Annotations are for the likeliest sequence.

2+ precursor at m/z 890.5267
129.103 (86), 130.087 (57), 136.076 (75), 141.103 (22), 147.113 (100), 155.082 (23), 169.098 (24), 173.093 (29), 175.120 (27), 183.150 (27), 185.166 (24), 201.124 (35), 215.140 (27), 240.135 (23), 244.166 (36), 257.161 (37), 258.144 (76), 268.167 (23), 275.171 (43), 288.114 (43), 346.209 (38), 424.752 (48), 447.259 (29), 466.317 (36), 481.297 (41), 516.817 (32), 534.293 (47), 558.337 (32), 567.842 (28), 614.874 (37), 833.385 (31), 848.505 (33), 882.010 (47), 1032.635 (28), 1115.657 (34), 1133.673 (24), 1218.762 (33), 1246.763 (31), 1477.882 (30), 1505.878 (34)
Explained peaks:
147.113 y1
129.103 y1-H2O
258.144 y2-NH3
130.087 y1-NH3
424.752 b8^2+
534.293 y5
882.010 p-NH3^2+
275.171 y2
481.297 b9^2+
346.209 y3
257.161 y2-H2O
614.874 b12-H2O^2+
466.317 b4
201.124 IS internal
1115.657 b11-H2O
1505.878 b15
1218.762 a12
848.505 b8
516.817 b10^2+
558.337 b11-H2O^2+
1246.763 b12
1477.882 a15
447.259 y4
173.093 AT internal
1032.635 b10
215.140 TI internal
1133.673 b11
155.082 AT-H2O internal
Proposed sequence: RVPLPEGVIATISTAQK
Probability: 0.99
Intensity explained: 75%
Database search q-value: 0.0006
Protein's organism: Caenorhabditis elegans
Order not shown by the fragments: R1-L4, P5-V8

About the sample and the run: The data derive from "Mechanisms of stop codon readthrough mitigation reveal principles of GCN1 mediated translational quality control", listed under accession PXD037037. Species listed for the study: Caenorhabditis elegans and Homo sapiens. Proteolysis was carried out with trypsin. The instrument in this experiment was Q Exactive HF; ions were fragmented by HCD.